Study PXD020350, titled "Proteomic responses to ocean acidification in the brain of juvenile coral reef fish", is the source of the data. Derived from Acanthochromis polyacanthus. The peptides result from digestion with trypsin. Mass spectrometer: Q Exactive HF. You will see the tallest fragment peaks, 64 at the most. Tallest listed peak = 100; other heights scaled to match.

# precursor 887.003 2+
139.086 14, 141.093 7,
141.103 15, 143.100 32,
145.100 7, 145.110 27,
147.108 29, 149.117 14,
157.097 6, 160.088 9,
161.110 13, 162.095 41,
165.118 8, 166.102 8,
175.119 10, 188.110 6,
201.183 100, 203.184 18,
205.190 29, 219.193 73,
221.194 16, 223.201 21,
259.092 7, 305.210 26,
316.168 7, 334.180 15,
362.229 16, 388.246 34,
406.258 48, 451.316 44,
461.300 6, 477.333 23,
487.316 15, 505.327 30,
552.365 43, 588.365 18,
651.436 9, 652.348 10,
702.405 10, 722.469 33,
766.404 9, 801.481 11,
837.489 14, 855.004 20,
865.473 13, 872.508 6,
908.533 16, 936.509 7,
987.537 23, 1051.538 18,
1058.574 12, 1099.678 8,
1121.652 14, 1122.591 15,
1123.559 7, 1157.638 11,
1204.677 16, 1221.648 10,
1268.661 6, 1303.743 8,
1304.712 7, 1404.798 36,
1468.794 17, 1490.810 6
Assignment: (itraq8)-TVM(ox)GGVADAVTK(itraq8) [high, 99%]
Mods: an iTRAQ 8-plex tag on the N-terminus, oxidation on M3 and an iTRAQ 8-plex tag on K12
Explained intensity: 41%
Bond coverage: 10 of 11
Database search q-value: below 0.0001
Residues the ladder does not order: none
Peak assignments: 305.210 (whole tag) | 406.258 (b1) | 451.316 (y1) | 477.333 (a2) | 487.316 (b2-18) | 505.327 (b2) | 552.365 (y2) | 588.365 (b3-64) | 651.436 (y3) | 702.405 (b5-64) | 722.469 (y4) | 766.404 (b5) | 837.489 (y5) | 855.004 (parent-64(2+)) | 865.473 (b6) | 872.508 (b7-64) | 908.533 (y6) | 936.509 (b7) | 987.537 (b8-64) | 1051.538 (b8) | 1058.574 (b9-64) | 1121.652 (y9) | 1157.638 (b10-64) | 1204.677 (y10-64) | 1221.648 (b10) | 1303.743 (y11-64)